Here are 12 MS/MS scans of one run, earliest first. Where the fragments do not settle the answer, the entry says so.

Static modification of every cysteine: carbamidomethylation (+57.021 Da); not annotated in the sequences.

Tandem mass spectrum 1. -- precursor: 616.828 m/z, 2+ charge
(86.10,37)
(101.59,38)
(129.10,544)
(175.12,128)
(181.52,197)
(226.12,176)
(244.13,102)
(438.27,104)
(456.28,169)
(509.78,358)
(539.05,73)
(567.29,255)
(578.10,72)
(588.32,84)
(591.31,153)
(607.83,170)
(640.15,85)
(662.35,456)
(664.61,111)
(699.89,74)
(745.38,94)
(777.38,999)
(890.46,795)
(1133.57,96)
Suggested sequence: KDIVGAAETGSGK
Certainty: toss-up
Peak labels: {"86.10": "imm(L/I)", "129.10": "y1-18", "226.12": "b2-18", "244.13": "b2", "438.27": "b4-18", "456.28": "b4", "607.83": "precursor-18(2+)", "777.38": "y9"}

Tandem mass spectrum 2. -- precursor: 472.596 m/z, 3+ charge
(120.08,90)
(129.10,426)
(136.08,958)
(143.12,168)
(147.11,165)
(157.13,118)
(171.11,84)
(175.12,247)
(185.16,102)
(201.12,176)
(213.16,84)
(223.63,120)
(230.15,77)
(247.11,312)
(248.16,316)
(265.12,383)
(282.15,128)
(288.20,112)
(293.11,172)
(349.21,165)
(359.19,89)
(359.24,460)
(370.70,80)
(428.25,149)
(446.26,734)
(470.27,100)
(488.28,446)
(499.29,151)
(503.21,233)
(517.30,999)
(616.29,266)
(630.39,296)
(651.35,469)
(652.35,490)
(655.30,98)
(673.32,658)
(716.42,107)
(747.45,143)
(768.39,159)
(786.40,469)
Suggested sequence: GLKSDGDLIAPTTK
Certainty: near certain
Theoretical neutral mass: 1414.7668 Da | Bonds covered: 8 of 13 | Residues whose order the peaks leave open: G1-L2, K3-D7
Peak labels: {"129.10": "y1-18", "143.12": "a2", "147.11": "y1", "171.11": "b2", "223.63": "y4(2+)", "230.15": "y2-18", "248.16": "y2", "349.21": "y3", "428.25": "y4-18", "446.26": "y4", "499.29": "y5-18", "517.30": "y5", "630.39": "y6", "655.30": "b7-18", "673.32": "b7", "768.39": "b8-18", "786.40": "b8"}

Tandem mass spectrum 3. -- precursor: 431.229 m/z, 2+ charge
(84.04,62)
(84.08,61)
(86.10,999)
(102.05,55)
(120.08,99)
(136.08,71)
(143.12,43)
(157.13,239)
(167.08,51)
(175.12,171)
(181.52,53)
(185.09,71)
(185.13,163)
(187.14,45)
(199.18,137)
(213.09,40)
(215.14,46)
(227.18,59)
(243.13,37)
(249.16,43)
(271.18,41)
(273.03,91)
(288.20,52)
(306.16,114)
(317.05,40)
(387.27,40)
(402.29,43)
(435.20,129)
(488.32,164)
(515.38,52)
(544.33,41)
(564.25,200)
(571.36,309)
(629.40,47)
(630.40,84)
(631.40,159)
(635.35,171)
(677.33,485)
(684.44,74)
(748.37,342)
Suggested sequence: LALEEMR
Certainty: near certain
Theoretical neutral mass: 860.4426 Da | Bonds covered: 6 of 6 | Residues whose order the peaks leave open: none
Peak labels: {"84.04": "imm(E-18)", "86.10": "imm(L/I)", "102.05": "imm(E)", "157.13": "a2", "175.12": "y1", "185.13": "b2", "215.14": "internal LE-28", "243.13": "internal LE", "306.16": "y2", "435.20": "y3", "564.25": "y4", "677.33": "y5", "748.37": "y6"}

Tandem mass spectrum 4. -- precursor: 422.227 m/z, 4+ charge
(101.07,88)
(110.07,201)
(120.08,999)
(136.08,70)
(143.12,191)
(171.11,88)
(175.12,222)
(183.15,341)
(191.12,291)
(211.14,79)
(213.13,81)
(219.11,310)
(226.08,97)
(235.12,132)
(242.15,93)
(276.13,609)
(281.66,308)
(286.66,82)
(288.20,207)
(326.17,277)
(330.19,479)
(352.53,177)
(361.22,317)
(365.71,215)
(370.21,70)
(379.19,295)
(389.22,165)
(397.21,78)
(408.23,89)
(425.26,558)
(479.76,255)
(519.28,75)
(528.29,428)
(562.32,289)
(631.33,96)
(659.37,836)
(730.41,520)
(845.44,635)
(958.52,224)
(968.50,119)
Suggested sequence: FAGLQNPLDAPHHLR
Certainty: near certain
Theoretical neutral mass: 1684.8798 Da | Bonds covered: 12 of 14 | Residues whose order the peaks leave open: F1-A2, Q5-N6
Peak labels: {"101.07": "imm(Q)", "110.07": "imm(H)", "120.08": "imm(F)", "143.12": "internal GL-28", "171.11": "internal GL", "175.12": "y1", "183.15": "internal PL-28", "191.12": "a2", "211.14": "internal PL", "213.13": "y3(2+)", "219.11": "b2", "235.12": "internal PH", "242.15": "internal LQ", "276.13": "b3", "281.66": "y4(2+)", "288.20": "y2", "326.17": "internal PLD", "330.19": "y5(2+)", "352.53": "y9(3+)", "361.22": "a4", "365.71": "y6(2+)", "370.21": "internal AGLQ", "389.22": "b4", "397.21": "internal PLDA", "408.23": "y3-17", "425.26": "y3", "479.76": "y8(2+)", "519.28": "y9-18(2+)", "528.29": "y9(2+)", "562.32": "y4", "659.37": "y5", "730.41": "y6", "845.44": "y7", "958.52": "y8"}

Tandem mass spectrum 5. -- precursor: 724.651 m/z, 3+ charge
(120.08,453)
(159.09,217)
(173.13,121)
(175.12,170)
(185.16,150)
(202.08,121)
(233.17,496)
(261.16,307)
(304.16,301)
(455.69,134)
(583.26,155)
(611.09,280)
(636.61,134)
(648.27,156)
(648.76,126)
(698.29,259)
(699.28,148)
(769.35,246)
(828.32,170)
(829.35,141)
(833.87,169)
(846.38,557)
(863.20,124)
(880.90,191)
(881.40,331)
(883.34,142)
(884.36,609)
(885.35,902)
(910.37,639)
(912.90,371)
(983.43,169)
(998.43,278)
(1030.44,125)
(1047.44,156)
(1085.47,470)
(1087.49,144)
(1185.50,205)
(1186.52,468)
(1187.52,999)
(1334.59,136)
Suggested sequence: LSM[Oxidation]GTELEFTHPDM[Oxidation]SSAMR
Certainty: likely
Alternatives: LSM[Oxidation]GTELEFTHPDMSSAM[Oxidation]R (long shot)
Peak labels for the leading candidate: {"120.08": "imm(F)", "173.13": "a2", "175.12": "y1", "455.69": "y8(2+)", "648.27": "y11(2+)", "698.29": "y6", "769.35": "y13(2+)", "833.87": "y14(2+)", "846.38": "y8-64", "880.90": "y16-64(2+)", "881.40": "y16-64(2+) isotope", "910.37": "y8", "912.90": "y16(2+)", "1047.44": "y9"}

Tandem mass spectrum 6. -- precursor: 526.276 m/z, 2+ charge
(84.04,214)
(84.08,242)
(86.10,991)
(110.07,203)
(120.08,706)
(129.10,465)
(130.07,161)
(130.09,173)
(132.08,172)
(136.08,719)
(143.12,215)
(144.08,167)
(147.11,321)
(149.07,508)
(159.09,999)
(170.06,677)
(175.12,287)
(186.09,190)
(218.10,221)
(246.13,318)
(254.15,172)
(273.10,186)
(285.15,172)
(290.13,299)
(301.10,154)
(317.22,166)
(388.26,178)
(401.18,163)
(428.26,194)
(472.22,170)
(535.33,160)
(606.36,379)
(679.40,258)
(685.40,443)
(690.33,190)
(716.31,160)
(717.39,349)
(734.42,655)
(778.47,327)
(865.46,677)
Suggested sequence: WMQAFAAVK
Certainty: near certain
Theoretical neutral mass: 1050.5321 Da | Bonds covered: 7 of 8 | Residues whose order the peaks leave open: A7-V8
Peak labels: {"84.04": "imm(Q-17)", "84.08": "imm(K-17)", "120.08": "imm(F)", "129.10": "y1-18", "130.09": "y1-17", "147.11": "y1", "159.09": "imm(W)", "290.13": "a2", "317.22": "y3", "388.26": "y4", "535.33": "y5", "606.36": "y6", "717.39": "y7-17", "734.42": "y7", "865.46": "y8"}

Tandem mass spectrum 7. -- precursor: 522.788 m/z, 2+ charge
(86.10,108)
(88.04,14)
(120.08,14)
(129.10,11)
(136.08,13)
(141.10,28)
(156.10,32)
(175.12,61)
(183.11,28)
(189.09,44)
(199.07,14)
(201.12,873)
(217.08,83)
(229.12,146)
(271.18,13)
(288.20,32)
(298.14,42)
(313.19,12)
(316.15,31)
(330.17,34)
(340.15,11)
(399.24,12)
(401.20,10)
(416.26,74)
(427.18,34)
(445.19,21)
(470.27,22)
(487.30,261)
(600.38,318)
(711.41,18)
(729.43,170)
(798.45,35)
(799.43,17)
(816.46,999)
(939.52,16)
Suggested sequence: DISELAQLR
Certainty: near certain
Theoretical neutral mass: 1043.5611 Da | Bonds covered: 7 of 8 | Residues whose order the peaks leave open: D1-I2
Peak labels: {"86.10": "imm(L/I)", "88.04": "a1", "175.12": "y1", "189.09": "internal SE-28", "199.07": "internal SE-18", "201.12": "a2", "217.08": "internal SE", "229.12": "b2", "271.18": "y2-17", "288.20": "y2", "298.14": "b3-18", "313.19": "internal LAQ", "316.15": "b3", "330.17": "internal ISE", "399.24": "y3-17", "401.20": "internal SELA", "416.26": "y3", "427.18": "b4-18", "445.19": "b4", "470.27": "y4-17", "487.30": "y4", "600.38": "y5", "711.41": "y6-18", "729.43": "y6", "798.45": "y7-18", "799.43": "y7-17", "816.46": "y7"}

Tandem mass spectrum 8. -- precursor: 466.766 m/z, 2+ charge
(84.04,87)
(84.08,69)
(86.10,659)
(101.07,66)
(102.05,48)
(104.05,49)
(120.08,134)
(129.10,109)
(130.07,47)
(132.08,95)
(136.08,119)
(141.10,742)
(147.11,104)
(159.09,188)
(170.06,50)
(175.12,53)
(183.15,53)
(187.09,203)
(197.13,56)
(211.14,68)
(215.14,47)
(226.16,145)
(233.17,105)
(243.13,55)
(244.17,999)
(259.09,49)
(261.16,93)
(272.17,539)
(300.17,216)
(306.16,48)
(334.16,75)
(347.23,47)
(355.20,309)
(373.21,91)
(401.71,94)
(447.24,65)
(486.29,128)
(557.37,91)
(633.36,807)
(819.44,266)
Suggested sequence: LWFIEPK
Certainty: near certain
Theoretical neutral mass: 931.5167 Da | Bonds covered: 6 of 6 | Residues whose order the peaks leave open: none
Peak labels: {"84.04": "imm(E-18)", "84.08": "imm(K-17)", "86.10": "imm(L/I)", "102.05": "imm(E)", "120.08": "imm(F)", "129.10": "y1-18", "147.11": "y1", "159.09": "imm(W)", "215.14": "internal IE-28", "226.16": "y2-18", "233.17": "internal FI-28", "243.13": "internal IE", "244.17": "y2", "261.16": "internal FI", "272.17": "a2", "300.17": "b2", "306.16": "internal WF-28", "334.16": "internal WF", "355.20": "y3-18", "373.21": "y3", "401.71": "y6-17(2+)", "447.24": "b3", "486.29": "y4", "633.36": "y5", "819.44": "y6"}

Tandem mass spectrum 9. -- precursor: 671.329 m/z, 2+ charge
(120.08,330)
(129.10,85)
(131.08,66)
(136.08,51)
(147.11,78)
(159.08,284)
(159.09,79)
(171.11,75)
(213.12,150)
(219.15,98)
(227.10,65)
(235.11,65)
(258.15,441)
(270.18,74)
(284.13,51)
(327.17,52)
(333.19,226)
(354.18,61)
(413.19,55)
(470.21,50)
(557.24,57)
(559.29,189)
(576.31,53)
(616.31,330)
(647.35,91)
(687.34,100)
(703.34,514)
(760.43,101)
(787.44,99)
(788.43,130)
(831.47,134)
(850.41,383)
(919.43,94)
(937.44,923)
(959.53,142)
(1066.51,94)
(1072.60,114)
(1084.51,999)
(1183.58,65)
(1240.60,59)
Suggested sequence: TGVFSFSGPEWK
Certainty: near certain
Theoretical neutral mass: 1340.6401 Da | Bonds covered: 10 of 11 | Residues whose order the peaks leave open: P9-E10
Peak labels: {"120.08": "imm(F)", "129.10": "y1-18", "131.08": "a2", "147.11": "y1", "159.08": "b2", "159.09": "imm(W)", "227.10": "internal PE", "235.11": "internal FS", "258.15": "b3", "284.13": "internal GPE", "333.19": "y2", "413.19": "internal PEW", "559.29": "y4", "616.31": "y5", "703.34": "y6", "850.41": "y7", "919.43": "y8-18", "937.44": "y8", "1066.51": "y9-18", "1084.51": "y9", "1183.58": "y10", "1240.60": "y11"}

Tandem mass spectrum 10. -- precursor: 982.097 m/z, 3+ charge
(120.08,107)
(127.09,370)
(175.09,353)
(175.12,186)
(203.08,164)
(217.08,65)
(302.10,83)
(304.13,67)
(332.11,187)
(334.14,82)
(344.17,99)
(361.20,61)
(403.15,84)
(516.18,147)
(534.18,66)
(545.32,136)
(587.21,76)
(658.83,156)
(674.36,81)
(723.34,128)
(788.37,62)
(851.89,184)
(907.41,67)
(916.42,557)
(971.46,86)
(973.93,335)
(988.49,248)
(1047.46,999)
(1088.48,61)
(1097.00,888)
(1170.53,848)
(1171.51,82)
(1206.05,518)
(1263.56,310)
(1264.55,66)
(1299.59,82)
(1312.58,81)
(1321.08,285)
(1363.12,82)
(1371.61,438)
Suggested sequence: AMTDDAFVFDEQEEGRDQGEEAIWR
Certainty: near certain
Theoretical neutral mass: 2943.2617 Da | Bonds covered: 17 of 24 | Residues whose order the peaks leave open: A1-M2, Q12-E13, G15-D17, Q18-E20, A22-I23
Peak labels: {"120.08": "imm(F)", "175.09": "a2", "175.12": "y1", "203.08": "b2", "217.08": "internal TD", "302.10": "internal DDA", "304.13": "b3", "332.11": "internal TDD", "334.14": "internal DAF", "344.17": "y2-17", "361.20": "y2", "403.15": "internal TDDA", "516.18": "b5-18", "534.18": "b5", "545.32": "y4", "587.21": "b6-18", "658.83": "y11(2+)", "674.36": "y5", "723.34": "y12(2+)", "851.89": "y14(2+)", "907.41": "y15-18(2+)", "916.42": "y15(2+)", "971.46": "y8-17", "973.93": "y16(2+)", "988.49": "y8", "1047.46": "y17(2+)", "1088.48": "y18-17(2+)", "1097.00": "y18(2+)", "1170.53": "y19(2+)", "1206.05": "y20(2+)", "1263.56": "y21(2+)", "1312.58": "y22-17(2+)", "1321.08": "y22(2+)", "1371.61": "y23(2+)"}

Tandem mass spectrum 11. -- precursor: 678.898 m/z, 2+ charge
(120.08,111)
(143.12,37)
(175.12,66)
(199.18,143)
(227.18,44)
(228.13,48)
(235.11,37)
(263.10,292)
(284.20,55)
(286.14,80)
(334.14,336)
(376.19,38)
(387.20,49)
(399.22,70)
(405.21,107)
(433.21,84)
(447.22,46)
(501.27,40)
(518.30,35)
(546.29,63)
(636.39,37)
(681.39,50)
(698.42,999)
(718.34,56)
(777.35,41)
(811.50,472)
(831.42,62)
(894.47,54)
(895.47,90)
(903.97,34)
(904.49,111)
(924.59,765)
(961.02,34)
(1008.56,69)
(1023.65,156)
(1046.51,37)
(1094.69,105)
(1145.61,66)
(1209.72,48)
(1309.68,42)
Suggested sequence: FDAVLLPALLER
Certainty: near certain
Theoretical neutral mass: 1355.7813 Da | Bonds covered: 7 of 11 | Residues whose order the peaks leave open: P7-E11
Peak labels: {"120.08": "imm(F)", "175.12": "y1", "199.18": "internal LL-28", "227.18": "internal LL", "235.11": "a2", "263.10": "b2", "284.20": "internal AVL", "286.14": "internal DAV", "334.14": "b3", "399.22": "internal DAVL", "405.21": "a4", "433.21": "b4", "518.30": "a5", "546.29": "b5", "681.39": "y6-17", "698.42": "y6", "811.50": "y7", "924.59": "y8", "1023.65": "y9", "1094.69": "y10", "1209.72": "y11"}

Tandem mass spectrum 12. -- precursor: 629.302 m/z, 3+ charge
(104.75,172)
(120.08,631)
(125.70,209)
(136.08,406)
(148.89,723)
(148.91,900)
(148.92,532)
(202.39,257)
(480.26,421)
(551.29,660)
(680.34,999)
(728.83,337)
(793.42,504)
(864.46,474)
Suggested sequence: IFCYYFQALEAYAAR
Certainty: very likely
Theoretical neutral mass: 1884.8869 Da | Bonds covered: 5 of 14 | Residues whose order the peaks leave open: I1-Q7, Y12-R15
Peak labels: {"120.08": "imm(F)", "136.08": "imm(Y)", "480.26": "y4", "551.29": "y5", "680.34": "y6", "793.42": "y7", "864.46": "y8"}

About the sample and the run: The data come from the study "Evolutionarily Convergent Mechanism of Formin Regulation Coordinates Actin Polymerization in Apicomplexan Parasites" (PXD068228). Biological source: Toxoplasma gondii ME49. Sample details: strain: ME49; extract: in-gel tryptic digest. Digestion: trypsin. The spectra were recorded on Orbitrap Eclipse.